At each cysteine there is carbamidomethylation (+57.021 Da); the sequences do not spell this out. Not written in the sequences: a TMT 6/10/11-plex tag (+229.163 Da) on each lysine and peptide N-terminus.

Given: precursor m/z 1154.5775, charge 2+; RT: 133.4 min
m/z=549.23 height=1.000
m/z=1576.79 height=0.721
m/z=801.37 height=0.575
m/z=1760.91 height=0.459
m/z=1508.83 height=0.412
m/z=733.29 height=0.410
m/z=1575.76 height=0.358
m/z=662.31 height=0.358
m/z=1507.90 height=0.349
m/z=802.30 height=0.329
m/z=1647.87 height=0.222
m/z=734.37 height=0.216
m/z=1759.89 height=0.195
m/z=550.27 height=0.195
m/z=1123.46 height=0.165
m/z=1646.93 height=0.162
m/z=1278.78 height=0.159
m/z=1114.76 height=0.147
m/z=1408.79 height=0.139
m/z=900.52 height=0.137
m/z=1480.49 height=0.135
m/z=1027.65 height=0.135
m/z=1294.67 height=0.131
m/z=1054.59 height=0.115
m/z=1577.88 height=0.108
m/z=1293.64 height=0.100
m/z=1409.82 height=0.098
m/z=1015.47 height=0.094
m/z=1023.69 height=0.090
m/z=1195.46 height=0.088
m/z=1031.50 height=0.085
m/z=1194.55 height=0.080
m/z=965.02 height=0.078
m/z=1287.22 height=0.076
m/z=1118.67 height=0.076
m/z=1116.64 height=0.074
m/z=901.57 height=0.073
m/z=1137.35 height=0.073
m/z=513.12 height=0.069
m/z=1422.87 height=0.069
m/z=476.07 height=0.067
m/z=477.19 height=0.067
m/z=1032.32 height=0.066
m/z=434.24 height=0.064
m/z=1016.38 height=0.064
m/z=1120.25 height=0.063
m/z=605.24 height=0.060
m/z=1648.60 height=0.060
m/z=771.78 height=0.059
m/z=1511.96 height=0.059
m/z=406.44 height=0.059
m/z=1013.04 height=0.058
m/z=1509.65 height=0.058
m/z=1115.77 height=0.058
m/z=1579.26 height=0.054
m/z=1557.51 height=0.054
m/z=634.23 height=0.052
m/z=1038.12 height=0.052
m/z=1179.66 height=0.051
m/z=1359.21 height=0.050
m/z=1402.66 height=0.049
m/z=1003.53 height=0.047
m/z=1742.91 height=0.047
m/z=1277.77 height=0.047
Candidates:
- GFDIAPGQVYMVPVEGEDR 99%
Molecular formula: C100[13C]4H159N24[15N]O32S | Calculated mass: 2307.1408 Da | Mass error: -0.2 ppm | Cleavages seen: 11 of 18 | From protein: GPI transamidase component PIG-T (PAPYR_3965, A0ABQ8UN67) | Protein positions: 479-497 | Measured neutral mass: 2307.140 Da | Order not fixed by the main ion series: G1-F2, P6-Q8, P13-V14, G16-R19
Fragment ions: [(406.44, "a2+"), (434.24, "b2+"), (476.07, "y4+"), (549.23, "b3+"), (550.27, "b3+ isotope"), (605.24, "y5+"), (662.31, "b4+"), (733.29, "b5+"), (734.37, "b5+ isotope"), (801.37, "y7+"), (802.30, "y7+ isotope"), (900.52, "y8+"), (901.57, "y8+ isotope"), (1015.47, "b8+"), (1016.38, "b8+ isotope"), (1031.50, "y9+"), (1032.32, "y9+ isotope"), (1114.76, "b9+"), (1115.77, "b9+ isotope"), (1194.55, "y10+"), (1277.77, "b10+"), (1293.64, "y11+"), (1408.79, "b11+"), (1409.82, "b11+ isotope"), (1507.90, "b12+"), (1575.76, "y14+"), (1646.93, "y15+"), (1742.91, "y16-NH3+"), (1759.89, "y16+")]

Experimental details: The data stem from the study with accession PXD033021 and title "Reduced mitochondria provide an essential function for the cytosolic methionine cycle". Species: Paratrimastix pyriformis. Recorded for this sample: material: cells; tmt channels: differential centrifugation subcellular fractions (LOPIT). Protease used: trypsin. The instrument in this experiment was Orbitrap Fusion; ions were fragmented by CID. Expect fragment mass errors of up to 0.5 m/z.